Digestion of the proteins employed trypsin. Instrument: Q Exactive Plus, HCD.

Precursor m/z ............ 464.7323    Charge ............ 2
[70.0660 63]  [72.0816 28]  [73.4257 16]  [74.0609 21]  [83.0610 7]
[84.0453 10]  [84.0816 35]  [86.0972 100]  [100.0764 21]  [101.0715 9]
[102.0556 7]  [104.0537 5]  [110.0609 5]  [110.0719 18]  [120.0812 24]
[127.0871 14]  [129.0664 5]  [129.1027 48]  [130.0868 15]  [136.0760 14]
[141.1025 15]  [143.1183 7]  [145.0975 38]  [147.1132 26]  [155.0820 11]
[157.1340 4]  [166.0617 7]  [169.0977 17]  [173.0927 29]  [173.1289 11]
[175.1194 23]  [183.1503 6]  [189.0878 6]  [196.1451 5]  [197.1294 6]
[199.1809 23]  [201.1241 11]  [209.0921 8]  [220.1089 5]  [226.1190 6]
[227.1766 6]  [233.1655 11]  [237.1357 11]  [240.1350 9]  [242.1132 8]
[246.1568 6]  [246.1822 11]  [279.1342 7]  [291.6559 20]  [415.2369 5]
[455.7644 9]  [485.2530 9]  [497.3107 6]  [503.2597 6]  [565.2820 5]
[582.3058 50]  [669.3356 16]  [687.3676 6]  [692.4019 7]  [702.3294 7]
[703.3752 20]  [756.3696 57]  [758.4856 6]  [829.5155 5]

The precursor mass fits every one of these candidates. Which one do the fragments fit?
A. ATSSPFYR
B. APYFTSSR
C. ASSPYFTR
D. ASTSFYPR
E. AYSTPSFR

Selected: A, ATSSPFYR. The number of matched b and y ions is 7 for A, 2 for B, 1 for C, 4 for D and 1 for E.

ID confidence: 0.99
Assigned peaks:
immonium P: 70.0660
y6: 756.3696
y4: 582.3058
a2: 145.0975
b2: 173.0927
immonium F: 120.0812
y1: 175.1194
immonium T: 74.0609
y4^2: 291.6559
y5: 669.3356
immonium Y: 136.0760
b2-H2O: 155.0820
y3: 485.2530
b3-H2O: 242.1132
y4-NH3: 565.2820